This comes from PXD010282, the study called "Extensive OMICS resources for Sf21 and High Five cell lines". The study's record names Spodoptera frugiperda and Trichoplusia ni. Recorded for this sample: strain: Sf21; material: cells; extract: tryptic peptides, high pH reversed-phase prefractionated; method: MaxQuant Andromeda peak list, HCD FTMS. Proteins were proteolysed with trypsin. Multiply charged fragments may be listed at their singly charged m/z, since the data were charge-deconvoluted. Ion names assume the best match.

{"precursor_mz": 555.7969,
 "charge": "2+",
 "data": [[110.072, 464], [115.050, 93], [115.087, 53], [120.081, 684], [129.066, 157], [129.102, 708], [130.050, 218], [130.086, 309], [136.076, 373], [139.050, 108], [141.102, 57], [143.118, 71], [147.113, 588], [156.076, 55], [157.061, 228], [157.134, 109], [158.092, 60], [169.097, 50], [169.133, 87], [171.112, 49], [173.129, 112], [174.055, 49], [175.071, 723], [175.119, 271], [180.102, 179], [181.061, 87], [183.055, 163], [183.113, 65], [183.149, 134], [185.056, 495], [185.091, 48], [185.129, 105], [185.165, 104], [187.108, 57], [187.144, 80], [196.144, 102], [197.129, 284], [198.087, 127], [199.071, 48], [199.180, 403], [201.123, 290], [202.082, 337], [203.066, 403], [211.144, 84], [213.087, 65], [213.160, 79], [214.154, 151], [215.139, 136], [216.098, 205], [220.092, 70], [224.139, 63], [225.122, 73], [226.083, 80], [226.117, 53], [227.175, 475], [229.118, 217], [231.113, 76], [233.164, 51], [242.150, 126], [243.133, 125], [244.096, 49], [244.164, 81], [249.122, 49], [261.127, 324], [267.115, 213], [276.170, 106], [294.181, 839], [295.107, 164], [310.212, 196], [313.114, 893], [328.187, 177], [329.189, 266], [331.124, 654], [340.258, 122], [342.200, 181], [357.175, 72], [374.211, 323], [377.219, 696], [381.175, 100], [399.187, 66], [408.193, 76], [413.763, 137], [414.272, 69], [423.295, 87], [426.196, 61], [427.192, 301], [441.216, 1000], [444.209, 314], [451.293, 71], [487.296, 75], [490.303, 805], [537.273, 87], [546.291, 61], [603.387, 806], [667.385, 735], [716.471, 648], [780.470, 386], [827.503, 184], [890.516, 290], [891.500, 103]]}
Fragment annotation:
120.081 immonium F
129.102 y1-H2O
130.086 y1-NH3
147.113 y1
175.071 a2
185.056 b2-H2O
203.066 b2
276.170 y2-H2O
294.181 y2
313.114 b3-H2O
331.124 b3
340.258 internal-LII
374.211 internal-IIM(ox)
377.219 y3-CH4SO
408.193 internal-IM(ox)F
426.196 b4-H2O
441.216 y3
444.209 b4
487.296 internal-LIIM(ox)
490.303 y4-CH4SO
537.273 y4-NH3
603.387 y5-CH4SO
667.385 y5
716.471 y6-CH4SO
780.470 y6
891.500 y7-NH3
Potential peptides:
1. DSQLIIM(ox)FK [very high, 99%]
Chemical formula: C50H83N11O15S | Precursor mass error: +0.1 ppm | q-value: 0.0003 | Protein's organism: Spodoptera frugiperda | Residues the ladder does not order: D1-S2